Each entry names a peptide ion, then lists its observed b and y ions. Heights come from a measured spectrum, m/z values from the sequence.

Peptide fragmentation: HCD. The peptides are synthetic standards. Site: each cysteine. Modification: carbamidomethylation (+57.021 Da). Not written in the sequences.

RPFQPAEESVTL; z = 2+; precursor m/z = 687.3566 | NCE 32
(132.102 150) y1; (233.150 1000) y2; (254.161 90) b2;
(332.218 30) y3; (349.193 70) b6^2; (401.230 90) b3;
(413.714 140) b7^2; (478.235 170) b8^2; (521.751 250) b9^2;
(529.288 550) b4; (548.293 30) y5; (571.285 30) b10^2;
(621.809 190) b11^2; (626.341 20) b5; (697.378 380) b6;
(826.421 370) b7; (845.425 30) y8; (955.463 390) b8;
(1042.495 760) b9; (1141.564 750) b10; (1242.611 50) b11

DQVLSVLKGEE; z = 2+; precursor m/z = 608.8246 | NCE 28
(148.060 80) y1; (244.093 1000) b2; (334.124 10) y3;
(343.161 510) b3; (456.245 70) b4; (462.219 190) y4;
(543.277 20) b5; (575.304 170) y5; (674.372 100) y6;
(761.404 390) y7; (874.488 360) y8; (973.556 180) y9;
(1069.589 30) b10

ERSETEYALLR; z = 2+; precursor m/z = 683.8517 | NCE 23
(175.119 200) y1; (286.151 80) b2; (288.203 20) y2;
(483.712 20) b8^2; (502.226 60) b4; (540.254 30) b9^2;
(619.330 1000) y10^2; (635.388 130) y5; (732.316 90) b6;
(764.430 40) y6; (865.478 100) y7; (966.416 40) b8;
(994.520 20) y8; (1079.500 90) b9; (1081.552 160) y9;
(1192.584 130) b10

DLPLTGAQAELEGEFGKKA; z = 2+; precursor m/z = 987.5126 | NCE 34
(218.150 530) y2; (229.118 420) b2; (326.171 980) b3;
(346.245 160) y3; (403.266 400) y4; (439.255 160) b4;
(550.335 480) y5; (597.324 40) b6; (653.836 40) y12^2;
(668.361 80) b7; (679.377 120) y6; (689.354 50) y13^2;
(717.865 50) y14^2; (736.399 750) y7; (768.389 570) y15^2;
(824.931 50) y16^2; (865.441 530) y8; (867.457 50) b9;
(873.457 1000) y17^2; (929.999 50) y18^2; (978.525 400) y9;
(1107.568 350) y10; (1109.584 30) b11; (1178.605 540) y11;
(1306.664 210) y12; (1377.701 120) y13; (1434.722 310) y14;
(1535.770 110) y15

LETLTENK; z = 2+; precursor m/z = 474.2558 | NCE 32
(147.113 60) y1; (243.134 560) b2; (261.156 540) y2;
(344.182 140) b3; (390.198 170) y3; (491.246 630) y4;
(604.330 270) y5; (687.356 90) b6; (705.378 1000) y6;
(834.420 320) y7

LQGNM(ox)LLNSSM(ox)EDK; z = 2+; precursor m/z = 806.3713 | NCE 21
(147.113 130) y1; (242.150 890) b2; (262.140 170) y2;
(299.171 110) b3; (391.182 110) y3; (413.214 120) b4;
(538.218 100) y4; (560.250 170) b5; (600.268 30) y10^2;
(625.250 220) y5; (673.334 220) b6; (685.800 590) y12^2;
(712.282 440) y6; (749.829 530) y13^2; (786.418 320) b7;
(826.325 1000) y7; (900.461 160) b8; (939.409 490) y8;
(1052.493 310) y9; (1074.525 30) b10; (1199.528 100) y10;
(1221.560 40) b11; (1313.571 80) y11; (1350.603 60) b12;
(1370.593 980) y12; (1465.630 90) b13

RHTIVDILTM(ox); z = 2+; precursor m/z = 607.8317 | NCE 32
(166.053 1000) y1; (267.101 820) y2; (361.701 260) b6^2;
(380.185 90) y3; (418.243 110) b7^2; (508.299 50) b4;
(525.309 80) b9^2; (722.394 930) b6; (835.478 530) b7;
(948.562 530) b8; (1049.610 130) b9